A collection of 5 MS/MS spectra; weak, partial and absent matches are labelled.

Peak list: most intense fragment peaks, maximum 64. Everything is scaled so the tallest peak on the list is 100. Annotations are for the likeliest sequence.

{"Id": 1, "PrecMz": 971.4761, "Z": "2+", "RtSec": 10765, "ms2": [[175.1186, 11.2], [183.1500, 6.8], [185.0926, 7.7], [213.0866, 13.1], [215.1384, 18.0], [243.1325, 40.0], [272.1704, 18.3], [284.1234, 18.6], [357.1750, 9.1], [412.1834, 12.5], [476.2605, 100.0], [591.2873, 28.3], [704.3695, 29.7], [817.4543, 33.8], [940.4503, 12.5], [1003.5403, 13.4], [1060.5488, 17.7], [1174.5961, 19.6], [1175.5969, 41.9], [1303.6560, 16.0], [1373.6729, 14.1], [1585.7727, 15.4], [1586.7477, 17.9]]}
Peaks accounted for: 476.2605: y4, 1175.5969: y10, 243.1325: b2, 817.4543: y7, 704.3695: y6, 591.2873: y5, 272.1704: y2, 215.1384: a2, 1060.5488: y9, 1303.6560: y11, 1585.7727: y14, 1003.5403: y8, 175.1186: y1, 357.1750: b3
Possible sequences:
- LENPNAQN(deam)GWILDGFPR	50%
- LENPN(deam)AQNGWILDGFPR	30%
- LENPNAQ(deam)NGWILDGFPR	15%
The fragments leave the site open.

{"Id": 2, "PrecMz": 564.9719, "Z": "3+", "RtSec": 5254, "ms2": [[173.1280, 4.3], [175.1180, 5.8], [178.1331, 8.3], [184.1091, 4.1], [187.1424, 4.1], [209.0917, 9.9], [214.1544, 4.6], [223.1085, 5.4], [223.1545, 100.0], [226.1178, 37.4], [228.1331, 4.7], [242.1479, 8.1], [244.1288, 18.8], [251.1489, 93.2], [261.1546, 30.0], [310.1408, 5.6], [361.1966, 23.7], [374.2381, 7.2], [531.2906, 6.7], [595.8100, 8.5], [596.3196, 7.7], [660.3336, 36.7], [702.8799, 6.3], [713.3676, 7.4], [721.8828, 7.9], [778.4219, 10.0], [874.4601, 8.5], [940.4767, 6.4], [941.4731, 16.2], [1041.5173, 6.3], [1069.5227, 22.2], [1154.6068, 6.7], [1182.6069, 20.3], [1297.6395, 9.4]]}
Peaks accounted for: no ion series assigned
Possible sequences: none found

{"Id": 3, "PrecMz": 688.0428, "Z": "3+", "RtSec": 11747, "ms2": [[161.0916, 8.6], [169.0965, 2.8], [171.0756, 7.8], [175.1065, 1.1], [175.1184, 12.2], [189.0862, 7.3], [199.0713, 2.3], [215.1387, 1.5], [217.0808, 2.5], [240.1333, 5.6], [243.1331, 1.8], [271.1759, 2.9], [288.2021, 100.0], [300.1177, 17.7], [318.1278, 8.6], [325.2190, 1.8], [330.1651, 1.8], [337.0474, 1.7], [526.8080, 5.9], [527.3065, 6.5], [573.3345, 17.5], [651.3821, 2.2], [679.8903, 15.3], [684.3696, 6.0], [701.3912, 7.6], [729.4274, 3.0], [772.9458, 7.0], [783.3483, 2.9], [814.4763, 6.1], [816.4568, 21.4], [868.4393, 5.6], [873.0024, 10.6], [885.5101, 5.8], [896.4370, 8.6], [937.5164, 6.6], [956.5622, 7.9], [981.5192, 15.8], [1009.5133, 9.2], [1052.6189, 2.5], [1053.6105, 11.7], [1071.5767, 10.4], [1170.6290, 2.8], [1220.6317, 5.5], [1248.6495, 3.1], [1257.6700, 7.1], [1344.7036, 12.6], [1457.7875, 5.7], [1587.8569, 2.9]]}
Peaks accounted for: no ion series assigned
Possible sequences: unassigned

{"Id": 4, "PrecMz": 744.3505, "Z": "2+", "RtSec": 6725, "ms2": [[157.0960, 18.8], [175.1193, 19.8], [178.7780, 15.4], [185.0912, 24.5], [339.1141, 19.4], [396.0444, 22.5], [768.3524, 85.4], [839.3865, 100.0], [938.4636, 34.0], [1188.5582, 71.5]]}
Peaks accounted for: no ion series assigned
Possible sequences: not identified

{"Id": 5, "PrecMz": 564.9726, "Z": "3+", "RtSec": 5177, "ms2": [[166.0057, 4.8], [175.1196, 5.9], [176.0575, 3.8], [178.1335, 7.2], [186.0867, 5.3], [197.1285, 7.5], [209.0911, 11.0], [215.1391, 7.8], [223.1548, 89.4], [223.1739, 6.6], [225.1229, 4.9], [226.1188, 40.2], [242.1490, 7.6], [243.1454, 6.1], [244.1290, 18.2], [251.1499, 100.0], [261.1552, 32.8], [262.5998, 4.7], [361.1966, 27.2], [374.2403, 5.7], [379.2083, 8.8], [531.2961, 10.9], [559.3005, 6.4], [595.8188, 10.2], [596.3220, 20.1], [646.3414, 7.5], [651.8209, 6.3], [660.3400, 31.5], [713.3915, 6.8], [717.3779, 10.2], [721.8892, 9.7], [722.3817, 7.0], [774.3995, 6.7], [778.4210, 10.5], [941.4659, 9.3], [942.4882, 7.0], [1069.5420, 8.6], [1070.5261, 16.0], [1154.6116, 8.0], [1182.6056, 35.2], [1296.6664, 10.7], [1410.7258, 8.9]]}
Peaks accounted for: no ion series assigned
Possible sequences: no confident match

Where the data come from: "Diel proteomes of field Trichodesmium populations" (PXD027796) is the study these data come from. Proteolysis: trypsin. Measured on Q Exactive HF.